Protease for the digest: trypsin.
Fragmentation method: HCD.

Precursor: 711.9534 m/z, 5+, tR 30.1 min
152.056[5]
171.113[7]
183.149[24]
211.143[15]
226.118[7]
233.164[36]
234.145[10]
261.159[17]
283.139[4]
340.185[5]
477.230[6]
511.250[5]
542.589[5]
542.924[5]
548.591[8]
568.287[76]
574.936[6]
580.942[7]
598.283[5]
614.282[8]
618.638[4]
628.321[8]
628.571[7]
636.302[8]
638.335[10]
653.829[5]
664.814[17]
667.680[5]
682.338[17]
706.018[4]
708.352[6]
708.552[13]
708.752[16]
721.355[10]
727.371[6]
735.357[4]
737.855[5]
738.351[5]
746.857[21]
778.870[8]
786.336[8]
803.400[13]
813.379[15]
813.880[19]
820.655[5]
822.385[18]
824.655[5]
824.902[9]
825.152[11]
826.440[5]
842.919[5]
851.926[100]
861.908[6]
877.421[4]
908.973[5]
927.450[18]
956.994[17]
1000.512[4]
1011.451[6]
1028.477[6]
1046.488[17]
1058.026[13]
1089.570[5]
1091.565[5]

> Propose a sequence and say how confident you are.
FLSAQSHSTSPQGLDSPLPLEGSGAHQVLHNESK
Confidence: 99%

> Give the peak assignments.
m/z 234.145: y2
m/z 477.230: y4
m/z 614.282: y5
m/z 727.371: y6
m/z 826.440: y7
m/z 1091.565: y9
m/z 653.829: y12^2
m/z 682.338: y13^2
m/z 746.857: y14^2
m/z 803.400: y15^2
m/z 851.926: y16^2
m/z 568.287: y16^3
m/z 956.994: y18^2
m/z 638.335: y18^3
m/z 1000.512: y19^2
m/z 1058.026: y20^2
m/z 261.159: b2
m/z 1046.488: b10
m/z 636.302: b12^2
m/z 664.814: b13^2
m/z 721.355: b14^2
m/z 778.870: b15^2
m/z 822.385: b16^2
m/z 927.450: b18^2
m/z 737.855: y14-H2O^2
m/z 738.351: y14-NH3^2
m/z 842.919: y16-H2O^2
m/z 1028.477: b10-H2O
m/z 813.379: b16-H2O^2
m/z 861.908: b17-H2O^2
m/z 233.164: a2
m/z 708.352: precursor-H2O^5
m/z 708.552: precursor-NH3^5
m/z 171.113: int. GL
m/z 183.149: int. PL-CO
m/z 211.143: int. PL
m/z 226.118: int. PQ
m/z 283.139: int. PQG
m/z 340.185: int. PLE
m/z 511.250: int. PQGLD
m/z 598.283: int. PQGLDS
m/z 708.752: precursor-NH3^5 M+1
m/z 813.880: b16-H2O^2 M+1

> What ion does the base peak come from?
m/z 851.926: y16^2, the last 16 residues (PLEGSGAHQVLHNESK), charge 2+.